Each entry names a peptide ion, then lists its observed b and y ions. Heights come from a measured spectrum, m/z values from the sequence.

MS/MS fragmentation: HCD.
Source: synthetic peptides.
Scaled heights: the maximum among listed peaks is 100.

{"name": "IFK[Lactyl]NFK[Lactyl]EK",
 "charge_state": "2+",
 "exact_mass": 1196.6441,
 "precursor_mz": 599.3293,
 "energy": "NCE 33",
 "data": [[147.113, 19, "y1"], [261.160, 10, "b2"], [276.155, 7, "y2"], [461.276, 9, "b3"], [469.253, 7, "y6²⁺"], [476.271, 27, "y3"], [542.787, 24, "y7²⁺"], [623.340, 27, "y4"], [737.383, 76, "y5"], [937.499, 100, "y6"], [1084.567, 52, "y7"]]}

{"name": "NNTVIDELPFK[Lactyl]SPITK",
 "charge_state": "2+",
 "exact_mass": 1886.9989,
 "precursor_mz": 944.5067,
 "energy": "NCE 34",
 "data": [[147.113, 18, "y1"], [229.093, 56, "b2"], [248.160, 18, "y2"], [330.141, 33, "b3"], [361.245, 6, "y3"], [429.209, 9, "b4"], [458.297, 60, "y4"], [545.329, 31, "y5"], [745.445, 14, "y6"], [989.567, 100, "y8"], [1102.651, 24, "y9"], [1231.693, 7, "y10"], [1346.720, 30, "y11"], [1459.804, 37, "y12"], [1558.873, 11, "y13"]]}

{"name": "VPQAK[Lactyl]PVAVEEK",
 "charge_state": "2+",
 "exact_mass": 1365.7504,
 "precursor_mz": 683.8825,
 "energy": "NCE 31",
 "data": [[147.113, 34, "y1"], [197.128, 18, "b2"], [276.155, 16, "y2"], [325.187, 13, "b3"], [386.216, 3, "y7²⁺"], [396.224, 7, "b4"], [405.198, 14, "y3"], [432.253, 2, "b8²⁺"], [481.787, 2, "b9²⁺"], [486.274, 1, "y8²⁺"], [504.266, 11, "y4"], [575.304, 15, "y5"], [585.822, 1, "y10²⁺"], [596.340, 18, "b5"], [634.348, 100, "y11²⁺"], [693.393, 6, "b6"], [771.425, 73, "y7"], [792.461, 2, "b7"], [863.499, 7, "b8"], [962.567, 1, "b9"], [971.541, 16, "y8"], [1042.578, 25, "y9"], [1091.609, 3, "b10"], [1170.636, 12, "y10"], [1267.689, 2, "y11"]]}

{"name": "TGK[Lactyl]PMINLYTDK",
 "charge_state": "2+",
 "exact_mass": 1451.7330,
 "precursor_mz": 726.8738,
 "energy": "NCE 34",
 "data": [[147.113, 6, "y1"], [159.076, 4, "b2"], [262.140, 4, "y2"], [359.193, 53, "b3"], [363.187, 6, "y3"], [526.251, 12, "y4"], [547.781, 8, "y9²⁺"], [587.286, 1, "b5"], [639.335, 7, "y5"], [647.839, 4, "y10²⁺"], [753.378, 13, "y6"], [866.462, 12, "y7"], [997.502, 9, "y8"], [1094.555, 100, "y9"], [1294.671, 1, "y10"]]}

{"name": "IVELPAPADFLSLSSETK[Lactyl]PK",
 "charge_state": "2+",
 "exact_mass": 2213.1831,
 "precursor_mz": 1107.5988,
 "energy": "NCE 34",
 "data": [[147.113, 18, "y1"], [213.160, 94, "b2"], [244.166, 30, "y2"], [342.202, 100, "b3"], [444.282, 13, "y3"], [455.286, 8, "b4"], [545.329, 7, "y4"], [674.372, 6, "y5"], [712.369, 9, "y12²⁺"], [761.404, 16, "y6"], [796.414, 12, "y14²⁺"], [848.436, 26, "y7"], [961.520, 20, "y8"], [1048.552, 37, "y9"], [1161.636, 11, "y10"], [1308.705, 17, "y11"], [1423.731, 14, "y12"], [1494.769, 10, "y13"], [1591.821, 29, "y14"], [1759.911, 29, "y16"]]}

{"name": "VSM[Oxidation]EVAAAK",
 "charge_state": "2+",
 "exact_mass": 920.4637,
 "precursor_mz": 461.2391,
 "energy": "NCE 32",
 "data": [[147.113, 81, "y1"], [187.108, 55, "b2"], [218.150, 29, "y2"], [230.150, 1, "y5²⁺"], [289.187, 24, "y3"], [294.671, 1, "y6²⁺"], [334.143, 3, "b3"], [360.224, 82, "y4"], [368.189, 35, "y7²⁺"], [411.705, 75, "y8²⁺"], [459.293, 40, "y5"], [463.186, 12, "b4"], [562.254, 3, "b5"], [588.335, 88, "y6"], [633.291, 6, "b6"], [704.328, 2, "b7"], [735.371, 57, "y7"], [822.403, 100, "y8"]]}

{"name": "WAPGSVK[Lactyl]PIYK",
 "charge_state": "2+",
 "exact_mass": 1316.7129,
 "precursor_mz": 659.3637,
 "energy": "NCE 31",
 "data": [[147.113, 59, "y1"], [258.124, 43, "b2"], [310.176, 13, "y2"], [423.260, 2, "y3"], [453.768, 3, "y7²⁺"], [520.313, 45, "y4"], [530.805, 100, "y9²⁺"], [566.324, 1, "y10²⁺"], [586.311, 1, "b10²⁺"], [598.298, 9, "b6"], [720.429, 11, "y5"], [819.497, 9, "y6"], [895.467, 1, "b8"], [906.529, 26, "y7"], [963.551, 31, "y8"], [1060.604, 32, "y9"], [1131.641, 5, "y10"]]}

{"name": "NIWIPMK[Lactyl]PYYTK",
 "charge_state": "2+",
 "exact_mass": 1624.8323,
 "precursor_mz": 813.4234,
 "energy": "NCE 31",
 "data": [[147.113, 24, "y1"], [228.134, 100, "b2"], [248.160, 14, "y2"], [411.224, 25, "y3"], [414.214, 49, "b3"], [478.257, 2, "b7²⁺"], [527.298, 8, "b4"], [550.278, 34, "y8²⁺"], [574.287, 6, "y4"], [608.315, 1, "b9²⁺"], [671.340, 84, "y5"], [756.402, 10, "y11²⁺"], [871.456, 2, "y6"], [1002.496, 5, "y7"], [1099.549, 76, "y8"], [1212.633, 12, "y9"], [1215.623, 1, "b9"], [1398.713, 13, "y10"], [1479.734, 1, "b11"]]}

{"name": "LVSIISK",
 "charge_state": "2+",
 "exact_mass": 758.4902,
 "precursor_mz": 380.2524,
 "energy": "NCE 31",
 "data": [[147.113, 68, "y1"], [213.160, 7, "b2"], [234.145, 78, "y2"], [274.176, 1, "y5²⁺"], [300.192, 24, "b3"], [323.710, 7, "y6²⁺"], [347.229, 28, "y3"], [413.276, 46, "b4"], [460.313, 1, "y4"], [526.360, 8, "b5"], [547.345, 1, "y5"], [613.392, 1, "b6"], [646.413, 100, "y6"]]}

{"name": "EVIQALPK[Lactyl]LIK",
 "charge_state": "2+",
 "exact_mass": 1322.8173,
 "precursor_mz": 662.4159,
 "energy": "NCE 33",
 "data": [[147.113, 36, "y1"], [229.118, 79, "b2"], [260.197, 5, "y2"], [342.202, 5, "b3"], [373.281, 9, "y3"], [541.298, 6, "b5"], [573.397, 6, "y4"], [670.450, 100, "y5"], [783.534, 31, "y6"], [854.571, 67, "y7"], [982.630, 36, "y8"], [1095.714, 16, "y9"]]}